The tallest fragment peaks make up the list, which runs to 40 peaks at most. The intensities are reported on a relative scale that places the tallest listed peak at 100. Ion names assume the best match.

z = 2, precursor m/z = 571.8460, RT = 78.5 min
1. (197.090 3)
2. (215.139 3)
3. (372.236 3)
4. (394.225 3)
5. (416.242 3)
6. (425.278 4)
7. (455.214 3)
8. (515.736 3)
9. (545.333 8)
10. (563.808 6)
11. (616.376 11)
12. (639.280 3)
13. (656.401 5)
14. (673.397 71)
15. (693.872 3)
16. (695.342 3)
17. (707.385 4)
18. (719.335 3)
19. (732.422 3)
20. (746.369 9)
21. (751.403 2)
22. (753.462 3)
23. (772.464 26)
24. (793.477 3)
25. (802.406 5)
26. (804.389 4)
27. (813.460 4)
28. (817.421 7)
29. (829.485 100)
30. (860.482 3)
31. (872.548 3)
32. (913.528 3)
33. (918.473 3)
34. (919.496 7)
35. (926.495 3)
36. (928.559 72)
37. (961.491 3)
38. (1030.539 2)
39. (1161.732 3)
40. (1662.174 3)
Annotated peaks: [(215.14, "b2"), (545.33, "y5"), (616.38, "y6"), (673.40, "y7"), (772.46, "y8"), (829.49, "y9"), (928.56, "y10")]
Rank 1: TLVGVGASLGLR, probability 99%
Modifications: none; Formula: C50H91N15O15; Theoretical neutral mass: 1141.6819 Da; Mass error: -3.9 ppm; Matched intensity: 71%; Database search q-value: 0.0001; Organism: Homo sapiens; Measured neutral mass: 1141.677 Da

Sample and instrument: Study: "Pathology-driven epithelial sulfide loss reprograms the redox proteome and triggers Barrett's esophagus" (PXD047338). The biological material was derived from Homo sapiens. Experimental condition: material: esophageal biopsy. The protein sample was treated with trypsin for digestion. Tandem mass spectra were obtained on timsTOF Pro 2.